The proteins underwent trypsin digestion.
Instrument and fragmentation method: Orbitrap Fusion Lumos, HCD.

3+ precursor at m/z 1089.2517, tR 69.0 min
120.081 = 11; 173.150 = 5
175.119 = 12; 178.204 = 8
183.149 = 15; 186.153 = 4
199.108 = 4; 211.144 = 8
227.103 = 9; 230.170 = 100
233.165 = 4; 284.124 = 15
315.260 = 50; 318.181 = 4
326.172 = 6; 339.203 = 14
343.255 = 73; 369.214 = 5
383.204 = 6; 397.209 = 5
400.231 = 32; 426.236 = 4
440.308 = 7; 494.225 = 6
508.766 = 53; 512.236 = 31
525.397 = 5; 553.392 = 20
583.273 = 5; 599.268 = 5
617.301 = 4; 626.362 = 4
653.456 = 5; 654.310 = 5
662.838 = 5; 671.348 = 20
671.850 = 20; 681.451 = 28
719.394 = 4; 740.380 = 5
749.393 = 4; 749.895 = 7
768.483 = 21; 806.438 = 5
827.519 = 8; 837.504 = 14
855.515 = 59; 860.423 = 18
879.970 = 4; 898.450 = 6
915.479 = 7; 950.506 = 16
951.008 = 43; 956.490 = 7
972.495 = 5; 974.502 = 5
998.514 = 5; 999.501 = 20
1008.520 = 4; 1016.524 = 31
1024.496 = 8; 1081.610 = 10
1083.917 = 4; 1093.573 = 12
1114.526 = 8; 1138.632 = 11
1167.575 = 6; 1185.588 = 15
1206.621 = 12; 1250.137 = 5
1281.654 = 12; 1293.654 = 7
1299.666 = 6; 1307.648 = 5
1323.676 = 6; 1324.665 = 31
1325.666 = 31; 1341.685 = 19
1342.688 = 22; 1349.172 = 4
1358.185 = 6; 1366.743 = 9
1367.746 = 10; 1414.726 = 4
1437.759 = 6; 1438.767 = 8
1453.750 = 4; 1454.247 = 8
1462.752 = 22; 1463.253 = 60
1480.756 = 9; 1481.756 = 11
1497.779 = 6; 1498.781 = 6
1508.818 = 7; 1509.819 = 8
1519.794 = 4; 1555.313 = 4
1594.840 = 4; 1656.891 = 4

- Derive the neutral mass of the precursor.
  3264.733 Da, the result of (m/z minus 1.00728) times 3.

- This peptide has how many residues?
  Peptide length = 30 residues.

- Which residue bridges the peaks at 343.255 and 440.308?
  Delta = 97.053; match: proline (P) (residue mass 97.053).

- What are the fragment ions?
  - 175.119: y1
- 400.231: y4
- 915.479: y9
- 1016.524: y10
- 508.766: y10^2
- 1341.685: y13
- 671.348: y13^2
- 1497.779: y15
- 749.393: y15^2
- 950.506: y19^2
- 343.255: b1
- 440.308: b2
- 553.392: b3
- 681.451: b4
- 768.483: b5
- 855.515: b6
- 1081.610: b8
- 1138.632: b9
- 1366.743: b11
- 1508.818: b13
- 383.204: y4-17
- 740.380: y7-17
- 898.450: y9-17
- 998.514: y10-18
- 999.501: y10-17
- 1114.526: y11-17
- 1323.676: y13-18
- 1324.665: y13-17
- 662.838: y13-17^2
- 1480.756: y15-17
- 1453.750: y29-17^2
- 837.504: b6-18
- 315.260: a1
- 525.397: a3
- 653.456: a4
- 827.519: a6
- 183.149: PL-28 internal
- 199.108: PE-28 internal
- 211.144: PL internal
- 227.103: PE internal
- 284.124: PEG internal
- 318.181: FIG internal
- 326.172: PLD internal
- 339.203: PLQ internal
- 397.209: PEGL internal
- 426.236: PLQS internal
- 512.236: PEGLD internal
- 583.273: PEGLDA internal
- 120.081: immonium F
- 230.170: cleaved tag
- 671.850: y13^2 13C
- 749.895: y15^2 13C
- 1325.666: y13-17 13C
- 1342.688: y13 13C
- 1367.746: b11 13C
- 1454.247: y29-17^2 13C
- 1481.756: y15-17 13C
- 1498.781: y15 13C
- 1509.819: b13 13C

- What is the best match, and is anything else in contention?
  #1 (tmt)-LPLQSSPEGLDAAFIGVPLDTGTSNRPGAR [99%]

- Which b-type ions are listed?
  b1, b2, b3, b4, b5, b6, b8, b9, b11 and b13.

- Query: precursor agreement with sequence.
  Error in ppm: +0.8 (calculated m/z 1089.2508).